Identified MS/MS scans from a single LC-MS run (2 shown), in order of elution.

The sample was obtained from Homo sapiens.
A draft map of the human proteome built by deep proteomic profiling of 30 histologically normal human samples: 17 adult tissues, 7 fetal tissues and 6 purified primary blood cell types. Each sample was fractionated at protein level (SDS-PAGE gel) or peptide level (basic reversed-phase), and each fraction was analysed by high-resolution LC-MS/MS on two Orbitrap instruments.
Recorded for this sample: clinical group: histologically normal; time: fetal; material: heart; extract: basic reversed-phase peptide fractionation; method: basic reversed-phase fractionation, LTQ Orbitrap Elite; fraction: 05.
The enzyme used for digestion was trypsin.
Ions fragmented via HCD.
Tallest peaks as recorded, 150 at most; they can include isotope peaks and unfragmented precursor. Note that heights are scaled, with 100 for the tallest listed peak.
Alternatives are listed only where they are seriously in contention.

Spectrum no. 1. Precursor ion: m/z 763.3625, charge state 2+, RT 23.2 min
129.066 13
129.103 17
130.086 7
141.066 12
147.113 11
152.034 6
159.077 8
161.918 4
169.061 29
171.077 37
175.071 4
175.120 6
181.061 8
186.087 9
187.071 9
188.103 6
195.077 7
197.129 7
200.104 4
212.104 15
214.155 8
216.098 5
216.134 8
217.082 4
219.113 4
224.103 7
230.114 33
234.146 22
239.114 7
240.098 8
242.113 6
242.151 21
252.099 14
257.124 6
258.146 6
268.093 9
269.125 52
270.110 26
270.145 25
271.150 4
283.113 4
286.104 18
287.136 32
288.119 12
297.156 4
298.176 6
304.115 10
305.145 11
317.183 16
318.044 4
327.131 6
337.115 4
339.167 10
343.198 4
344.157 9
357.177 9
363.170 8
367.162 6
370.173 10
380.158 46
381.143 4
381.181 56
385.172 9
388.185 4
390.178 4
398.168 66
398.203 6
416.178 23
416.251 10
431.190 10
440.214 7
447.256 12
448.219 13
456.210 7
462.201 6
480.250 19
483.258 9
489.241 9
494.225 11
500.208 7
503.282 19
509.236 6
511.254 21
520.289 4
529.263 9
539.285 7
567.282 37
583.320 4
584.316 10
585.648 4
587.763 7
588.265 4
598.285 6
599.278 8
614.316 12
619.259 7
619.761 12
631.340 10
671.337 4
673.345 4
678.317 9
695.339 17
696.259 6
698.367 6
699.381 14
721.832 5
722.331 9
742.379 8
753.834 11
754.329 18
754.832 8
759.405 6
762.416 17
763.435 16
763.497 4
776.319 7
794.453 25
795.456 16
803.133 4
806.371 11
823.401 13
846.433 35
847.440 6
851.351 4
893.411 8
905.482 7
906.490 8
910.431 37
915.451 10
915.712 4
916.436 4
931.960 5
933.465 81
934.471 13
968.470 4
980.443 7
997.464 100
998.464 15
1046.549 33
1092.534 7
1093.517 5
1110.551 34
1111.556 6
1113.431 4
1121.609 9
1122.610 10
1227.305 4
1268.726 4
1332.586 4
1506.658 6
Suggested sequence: EGTQLSSQQSVM(ox)SK
Confidence: 0.99
Also possible: none close
Explained intensity: 53%
Annotated peaks: 997.464 (y9); 933.465 (y9-CH4SO); 398.168 (b4-H2O); 381.181 (y3); 269.125 (GTQ-H2O internal); 567.282 (y5); 910.431 (y8); 846.433 (y8-CH4SO); 1110.551 (y10); 1046.549 (y10-CH4SO); 287.136 (GTQ internal); 169.061 (b2-H2O); 270.110 (b3-H2O); 416.178 (b4); 234.146 (y2); 511.254 (b5-H2O); 503.282 (y5-CH4SO); 480.250 (y4); 695.339 (y6); 129.103 (y1-H2O); 317.183 (y3-CH4SO); 998.464 (y9+i); 934.471 (y9-CH4SO+i); 823.401 (y7); 288.119 (b3); 806.371 (y7-NH3); 147.113 (y1); 631.340 (y6-CH4SO); 416.251 (y4-CH4SO); 431.190 (SSQQ internal); 344.157 (SQQ internal); 529.263 (b5); 678.317 (y6-NH3); 187.071 (b2); 159.077 (a2); 893.411 (y8-NH3); 216.134 (y2-H2O); 363.170 (y3-H2O); 980.443 (y9-NH3); 130.086 (y1-NH3); 1092.534 (y10-H2O); 462.201 (QSVM(ox) internal); 847.440 (y8-CH4SO+i); 598.285 (b6-H2O); 759.405 (y7-CH4SO); 1111.556 (y10+i); 1093.517 (y10-NH3); 343.198 (TQL internal); 388.185 (a4)

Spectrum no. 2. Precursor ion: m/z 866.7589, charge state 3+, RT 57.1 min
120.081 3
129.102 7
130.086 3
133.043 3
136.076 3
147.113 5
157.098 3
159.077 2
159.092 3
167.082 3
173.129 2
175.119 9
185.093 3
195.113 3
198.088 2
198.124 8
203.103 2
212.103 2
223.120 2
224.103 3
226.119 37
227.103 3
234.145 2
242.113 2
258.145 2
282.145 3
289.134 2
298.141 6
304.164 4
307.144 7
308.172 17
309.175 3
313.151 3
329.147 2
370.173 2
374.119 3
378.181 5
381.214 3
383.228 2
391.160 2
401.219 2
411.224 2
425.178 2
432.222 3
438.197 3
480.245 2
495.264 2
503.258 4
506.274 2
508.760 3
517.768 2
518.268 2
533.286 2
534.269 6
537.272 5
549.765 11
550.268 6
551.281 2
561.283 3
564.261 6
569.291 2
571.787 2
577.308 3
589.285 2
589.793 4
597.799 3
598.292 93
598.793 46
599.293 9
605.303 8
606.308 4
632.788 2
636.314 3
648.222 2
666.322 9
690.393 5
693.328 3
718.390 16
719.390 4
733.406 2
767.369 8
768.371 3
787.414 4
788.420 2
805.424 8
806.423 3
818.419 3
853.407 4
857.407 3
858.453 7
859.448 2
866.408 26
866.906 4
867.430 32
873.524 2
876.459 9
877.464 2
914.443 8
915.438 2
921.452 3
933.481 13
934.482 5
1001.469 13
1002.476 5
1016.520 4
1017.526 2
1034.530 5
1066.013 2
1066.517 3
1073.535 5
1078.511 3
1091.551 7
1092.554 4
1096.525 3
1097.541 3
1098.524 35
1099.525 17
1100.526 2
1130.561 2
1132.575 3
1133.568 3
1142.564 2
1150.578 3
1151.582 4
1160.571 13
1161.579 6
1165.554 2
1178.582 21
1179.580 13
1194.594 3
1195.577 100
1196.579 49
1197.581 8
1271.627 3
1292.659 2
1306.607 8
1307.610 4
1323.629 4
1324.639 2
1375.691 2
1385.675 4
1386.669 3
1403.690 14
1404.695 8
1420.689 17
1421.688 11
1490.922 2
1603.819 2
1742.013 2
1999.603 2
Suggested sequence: LGHPEALSAGTGSPQPPSFTYAQQ(deam)R
Confidence: 0.90
Also possible: LGHPEALSAGTGSPQPPSFTYAQ(deam)QR, 0.10
Explained intensity: 79%
Annotated peaks (best match): 1195.577 (y10); 598.292 (y10^2); 1196.579 (y10+i); 598.793 (y10^2+i); 226.119 (PQ internal); 1098.524 (y9); 1178.582 (b13); 308.172 (b3); 1099.525 (y9+i); 1420.689 (y12); 718.390 (b7); 1403.690 (b15); 1160.571 (b13-H2O); 1001.469 (y8); 1179.580 (b13+i); 933.481 (b10); 549.765 (y9^2); 1421.688 (y12+i); 599.293 (y10^2+2i); 175.119 (y1); 876.459 (b9); 666.322 (y5); 1197.581 (y10+2i); 605.303 (b6); 767.369 (y6); 1404.695 (b15+i); 805.424 (b8); 1306.607 (y11-NH3); 914.443 (y7); 198.124 (PQ-CO internal); 1091.551 (b12); 858.453 (b9-H2O); 1161.579 (b13-H2O+i); 550.268 (y9^2+i); 298.141 (PEA internal); 534.269 (b5); 1002.476 (y8+i); 690.393 (a7); 934.482 (b10+i); 537.272 (b12-H2O^2); 1034.530 (b11); 1073.535 (b12-H2O); 1307.610 (y11-NH3+i); 589.793 (b13^2); 1016.520 (b11-H2O); 1323.629 (y11); 719.390 (b7+i); 503.258 (y4); 1385.675 (b15-H2O); 1092.554 (b12+i); 304.164 (y2); 787.414 (b8-H2O); 606.308 (b6+i); 282.145 (PPS internal); 120.081 (imm F); 313.151 (SPQ internal); 577.308 (a6); 806.423 (b8+i); 157.098 (SP-CO internal); 167.082 (SP-H2O internal); 693.328 (PPSFTY internal); 136.076 (imm Y); 508.760 (b11-H2O^2); 768.371 (y6+i); 227.103 (PE internal); 195.113 (PP internal); 1386.669 (b15-H2O+i); 309.175 (b3+i); 224.103 (GSP-H2O internal); 432.222 (y3); 185.093 (SP internal); 589.285 (y10-H2O^2); 859.448 (b9-H2O+i); 1017.526 (b11-H2O+i); 1100.526 (y9+2i); 1324.639 (y11+i); 569.291 (PEALSA internal); 370.173 (GSPQ internal); 506.274 (a5); 877.464 (b9+i); 518.268 (b11^2+i); 159.077 (SA internal); 788.420 (b8-H2O+i); 329.147 (AQQ(deam) internal); 1375.691 (a15); 517.768 (b11^2); 411.224 (PEAL internal); 242.113 (GSP internal)